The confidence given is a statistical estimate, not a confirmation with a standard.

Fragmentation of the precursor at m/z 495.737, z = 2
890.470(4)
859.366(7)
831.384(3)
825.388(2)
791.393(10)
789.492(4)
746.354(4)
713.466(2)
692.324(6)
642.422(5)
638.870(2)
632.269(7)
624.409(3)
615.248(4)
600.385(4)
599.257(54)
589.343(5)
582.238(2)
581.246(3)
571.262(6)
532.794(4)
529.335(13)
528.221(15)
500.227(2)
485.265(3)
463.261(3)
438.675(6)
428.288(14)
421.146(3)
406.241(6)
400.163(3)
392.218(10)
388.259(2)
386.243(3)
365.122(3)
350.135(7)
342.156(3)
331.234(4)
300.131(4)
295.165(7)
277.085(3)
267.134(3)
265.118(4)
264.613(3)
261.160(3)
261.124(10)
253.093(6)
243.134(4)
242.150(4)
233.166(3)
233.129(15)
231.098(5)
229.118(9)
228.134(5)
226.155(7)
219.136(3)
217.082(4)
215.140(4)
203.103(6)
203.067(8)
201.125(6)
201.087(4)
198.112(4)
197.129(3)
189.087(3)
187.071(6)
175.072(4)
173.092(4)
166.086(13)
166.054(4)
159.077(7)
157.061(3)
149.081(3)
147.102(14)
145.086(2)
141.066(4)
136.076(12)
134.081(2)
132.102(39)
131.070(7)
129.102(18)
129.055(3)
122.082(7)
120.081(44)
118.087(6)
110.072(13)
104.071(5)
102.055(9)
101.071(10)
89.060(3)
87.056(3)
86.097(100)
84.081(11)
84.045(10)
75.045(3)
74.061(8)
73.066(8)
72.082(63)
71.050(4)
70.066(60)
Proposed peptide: HDFQAPYL, 99%
Elemental formula: C47H63N11O13
Calculated monoisotopic mass: 989.4607 Da
Backbone bonds with an ion: 6 of 7
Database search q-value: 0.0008
From protein: MICOS complex subunit MIC10 (MICOS10, Q5TGZ0)
Protein positions: 60-67
Organism: Homo sapiens
Neutral mass: 989.459 Da
Annotated peaks: y1 132.102 | y2 295.165 | y3 392.218 | b2 253.093 | b3 400.163 | b4 528.221 | b4 2+ 264.613 | b5 599.257 | b5 2+ 300.131 | b7 859.366 | b5-H2O 581.246 | a4 500.227 | a5 571.262 | a7 831.384 | internal PY-CO 233.129 | internal PY 261.124 | imm P 70.066 | imm Q-NH3 84.045 | imm L/I 86.097 | imm Q 101.071 | imm H 110.072 | imm F 120.081 | imm Y 136.076

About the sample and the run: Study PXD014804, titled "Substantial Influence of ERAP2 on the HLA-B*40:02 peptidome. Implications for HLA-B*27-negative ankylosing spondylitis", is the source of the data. The biological source of the sample is Homo sapiens. Sample conditions: strain: HMy2.C1R transfected with HLA-B*40:02; material: B lymphoblastoid cells; extract: HLA class I-bound peptides (W6/32 immunoaffinity, acid elution). These are peptides measured without any protease digest. How were the spectra acquired? On Q Exactive, using HCD.